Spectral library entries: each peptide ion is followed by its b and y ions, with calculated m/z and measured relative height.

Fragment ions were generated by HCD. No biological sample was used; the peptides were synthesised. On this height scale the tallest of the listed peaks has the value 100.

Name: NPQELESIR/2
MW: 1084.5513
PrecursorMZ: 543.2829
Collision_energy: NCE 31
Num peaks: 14
175.119 47 y1
212.103 29 b2
288.203 13 y2
309.184 5 y5++
340.162 9 b3
375.235 43 y3
437.735 4 y7++
469.204 5 b4
486.261 100 y8++
504.278 55 y4
617.362 52 y5
746.404 95 y6
874.463 41 y7
971.516 6 y8

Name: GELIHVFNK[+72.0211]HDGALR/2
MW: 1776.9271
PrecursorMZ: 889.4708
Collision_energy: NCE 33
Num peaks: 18
175.119 85 y1
187.071 22 b2
300.155 38 b3
359.240 9 y3
416.262 58 y4
531.289 10 y5
550.298 48 b5
649.367 24 b6
668.347 9 y6
683.355 40 y11++
739.897 14 y12++
796.435 14 b7
796.439 14 y13++
982.506 33 y8
1129.575 100 y9
1228.643 64 y10
1362.680 10 b11
1365.702 62 y11

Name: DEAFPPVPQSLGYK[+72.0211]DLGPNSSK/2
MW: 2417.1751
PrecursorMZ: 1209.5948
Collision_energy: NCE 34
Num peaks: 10
147.113 19 y1
234.145 15 y2
245.077 64 b2
316.114 39 b3
589.294 44 y6
801.396 44 b14++
831.920 27 y15++
978.507 100 y18++
1237.606 34 y11
1662.833 62 y15

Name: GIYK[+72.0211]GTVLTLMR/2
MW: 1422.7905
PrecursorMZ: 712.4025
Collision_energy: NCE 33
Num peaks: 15
171.113 6 b2
175.119 12 y1
306.159 3 y2
334.176 4 b3
419.243 3 y3
520.291 10 y4
534.292 2 b4
545.818 3 y9++
627.350 2 y10++
633.375 16 y5
732.444 10 y6
833.491 12 y7
890.513 100 y8
1090.629 25 y9
1253.692 15 y10

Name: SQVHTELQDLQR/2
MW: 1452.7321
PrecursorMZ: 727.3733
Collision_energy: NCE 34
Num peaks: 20
175.119 34 y1
216.098 65 b2
303.178 6 y2
315.166 12 b3
416.262 27 y3
452.225 21 b4
531.289 7 y4
553.273 10 b5
570.294 31 y9++
619.828 15 y10++
659.347 12 y5
682.315 7 b6
772.431 26 y6
795.400 5 b7
901.474 41 y7
923.458 3 b8
1002.521 100 y8
1038.485 5 b9
1139.580 64 y9
1238.649 19 y10

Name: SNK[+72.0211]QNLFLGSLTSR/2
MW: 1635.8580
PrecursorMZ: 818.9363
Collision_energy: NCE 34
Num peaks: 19
175.119 13 y1
202.082 12 b2
262.151 10 y2
363.199 17 y3
402.198 55 b3
476.283 12 y4
530.257 4 b4
563.315 14 y5
620.336 83 y6
644.300 3 b5
718.399 6 y12++
733.420 67 y7
757.384 9 b6
880.489 100 y8
904.452 3 b7
993.573 40 y9
1107.616 79 y10
1235.674 49 y11
1435.790 5 y12

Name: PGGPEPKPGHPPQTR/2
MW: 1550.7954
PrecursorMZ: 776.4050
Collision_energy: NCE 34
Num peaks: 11
155.081 11 b2
175.119 100 y1
212.103 10 b3
438.198 11 b5
663.346 50 b7
735.390 8 y6
817.420 36 b9
889.464 10 y8
1051.532 11 b11
1148.585 42 b12
1276.643 22 b13

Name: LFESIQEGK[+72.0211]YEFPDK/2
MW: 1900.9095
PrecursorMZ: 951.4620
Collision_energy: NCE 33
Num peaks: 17
147.113 34 y1
261.160 76 b2
262.140 15 y2
359.193 100 y3
390.202 17 b3
477.234 13 b4
506.261 39 y4
635.304 20 y5
718.377 55 b6
798.367 31 y6
1055.504 45 y8
1104.557 9 b9
1184.547 33 y9
1312.606 44 y10
1425.690 12 y11
1512.722 30 y12
1641.764 14 y13

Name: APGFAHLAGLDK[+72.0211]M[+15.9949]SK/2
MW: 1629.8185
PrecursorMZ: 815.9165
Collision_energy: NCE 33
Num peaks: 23
147.113 59 y1
169.097 18 b2
234.145 33 y2
373.187 58 b4
381.180 28 y3
444.224 31 b5
581.283 84 b6
581.296 84 y4
594.308 30 y10++
629.827 19 y11++
694.367 68 b7
703.361 13 y12++
765.404 38 b8
780.398 36 y14++
822.426 16 b9
866.429 44 y7
935.510 18 b10
937.466 100 y8
1050.537 95 b11
1050.550 95 y9
1187.609 46 y10
1250.653 26 b12
1258.646 26 y11

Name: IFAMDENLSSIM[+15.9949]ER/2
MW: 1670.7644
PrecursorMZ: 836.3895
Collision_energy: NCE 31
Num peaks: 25
175.119 44 y1
261.160 100 b2
304.162 7 y2
332.197 58 b3
451.197 17 y3
483.240 1 y8++
564.281 6 y4
578.264 10 b5
605.274 4 y10++
651.313 29 y5
670.795 2 y11++
706.313 3 y12++
707.307 3 b6
738.345 61 y6
779.847 2 y13++
821.350 3 b7
851.429 15 y7
934.434 1 b8
965.472 21 y8
1021.466 1 b9
1094.515 24 y9
1209.542 34 y10
1340.582 23 y11
1411.619 27 y12
1558.688 3 y13